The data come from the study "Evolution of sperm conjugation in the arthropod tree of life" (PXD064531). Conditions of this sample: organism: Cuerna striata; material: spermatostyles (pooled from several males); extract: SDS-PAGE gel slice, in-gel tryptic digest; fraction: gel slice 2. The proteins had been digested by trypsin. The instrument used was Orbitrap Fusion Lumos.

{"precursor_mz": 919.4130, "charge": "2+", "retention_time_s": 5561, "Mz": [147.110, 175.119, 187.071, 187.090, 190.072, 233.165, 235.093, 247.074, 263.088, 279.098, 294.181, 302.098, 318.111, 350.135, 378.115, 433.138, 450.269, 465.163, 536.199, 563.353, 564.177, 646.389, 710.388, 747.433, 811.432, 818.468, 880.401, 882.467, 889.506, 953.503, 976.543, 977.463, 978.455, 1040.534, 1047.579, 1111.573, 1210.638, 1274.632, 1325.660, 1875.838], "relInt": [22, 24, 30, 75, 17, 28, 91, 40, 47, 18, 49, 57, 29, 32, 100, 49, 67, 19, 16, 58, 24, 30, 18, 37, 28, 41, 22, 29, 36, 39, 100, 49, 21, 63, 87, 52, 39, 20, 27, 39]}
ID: MMDADYASAATM[Oxidation]LGVFK - 0.99
PTMs: oxidation on M12 | Molecular formula: C79H124N18O26S3 | Matched intensity: 80% | Bond coverage: 12 of 16 | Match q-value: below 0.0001
Assignments: 187.071 is internal-DA, 235.093 is a2, 247.074 is internal-MD, 263.088 is b2, 279.098 is internal-DY, 294.181 is y2, 302.098 is internal-DAD, 318.111 is internal-MDA, 350.135 is internal-ADY, 378.115 is b3, 433.138 is internal-MDAD, 450.269 is y4, 563.353 is y5, 564.177 is b5, 646.389 is y6-CH4SO, 710.388 is y6, 747.433 is y7-CH4SO, 811.432 is y7, 818.468 is y8-CH4SO, 882.467 is y8, 889.506 is y9-CH4SO, 953.503 is y9, 976.543 is y10-CH4SO, 1040.534 is y10, 1047.579 is y11-CH4SO, 1111.573 is y11, 1210.638 is y12-CH4SO, 1274.632 is y12, 1325.660 is y13-CH4SO